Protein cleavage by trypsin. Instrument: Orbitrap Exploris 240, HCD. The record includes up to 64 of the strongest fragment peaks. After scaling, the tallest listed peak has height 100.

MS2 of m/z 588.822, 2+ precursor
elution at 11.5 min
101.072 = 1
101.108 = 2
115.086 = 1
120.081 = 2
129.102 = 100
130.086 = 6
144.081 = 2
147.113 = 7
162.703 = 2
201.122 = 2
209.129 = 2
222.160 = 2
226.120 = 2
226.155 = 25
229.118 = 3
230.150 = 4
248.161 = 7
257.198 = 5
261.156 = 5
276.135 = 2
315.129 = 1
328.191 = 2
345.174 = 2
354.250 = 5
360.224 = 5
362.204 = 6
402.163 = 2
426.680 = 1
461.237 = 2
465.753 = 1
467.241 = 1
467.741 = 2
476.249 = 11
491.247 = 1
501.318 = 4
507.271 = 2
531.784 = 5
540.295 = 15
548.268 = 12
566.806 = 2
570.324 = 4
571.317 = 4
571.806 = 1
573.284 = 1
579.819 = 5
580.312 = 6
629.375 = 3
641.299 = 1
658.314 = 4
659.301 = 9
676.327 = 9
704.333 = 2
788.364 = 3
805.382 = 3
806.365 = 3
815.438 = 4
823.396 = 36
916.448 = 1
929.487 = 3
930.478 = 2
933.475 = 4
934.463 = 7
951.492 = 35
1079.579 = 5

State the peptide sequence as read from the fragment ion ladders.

Converting the precursor at m/z 588.822 (2+) to neutral mass gives 1175.629 Da.

y series, read from the C-terminus, beginning at water plus a proton (19.018):
y1 147.113: +128.095 = K
y2 248.161: +101.048 = T
y3 362.204: +114.043 = N
y4 491.247: +129.043 = E
y5 548.268: +57.021 = G
y6 676.327: +128.059 = Q
y7 823.396: +147.069 = F
y8 951.492: +128.096 = K
y9 1079.579: +128.087 = K
Remainder from the last y ion to MH+: 97.06 = P

Series: b; read from: N-terminus; start: a proton (1.007):
b2 226.155: +225.148 = perhaps K + P (order unknown)
b3 354.250: +128.095 = K
b4 501.318: +147.068 = F
b5 629.375: +128.057 = Q
b? 815.438: +186.063 = perhaps W, or A + D, or E + G (order unknown)
b? 929.487: +114.049 = N
Delta mass, final b ion to full peptide (MH+ minus water): 229.14 = perhaps K + T (order unknown)

Calculated mass 1175.630 Da; matched peptide PKKFQGENTK.

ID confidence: 99%
Matched peaks:
ion	m/z
y1-H2O	129.102
y7	823.396
y8	951.492
b2	226.155
y9(2+)	540.295
y5	548.268
y8(2+)	476.249
y6	676.327
y6-NH3	659.301
y1	147.113
y2	248.161
y8-NH3	934.463
y3	362.204
y1-NH3	130.086
prec-NH3(2+)	580.312
y9-NH3(2+)	531.784
y9	1079.579
KK internal	257.198
b3	354.250
prec-H2O(2+)	579.819
y8-H2O	933.475
b4	501.318
b7	815.438
y2-H2O	230.150
y6-H2O	658.314
y7-H2O	805.382
y7-NH3	806.365
b5	629.375
b8	929.487
y3-NH3	345.174
FQ internal	276.135
imm. F	120.081
imm. K	101.108
b2-NH3	209.129
y8-NH3(2+)	467.741
GENT internal	402.163
y8-H2O(2+)	467.241
QGE internal	315.129
y4	491.247
imm. Q	101.072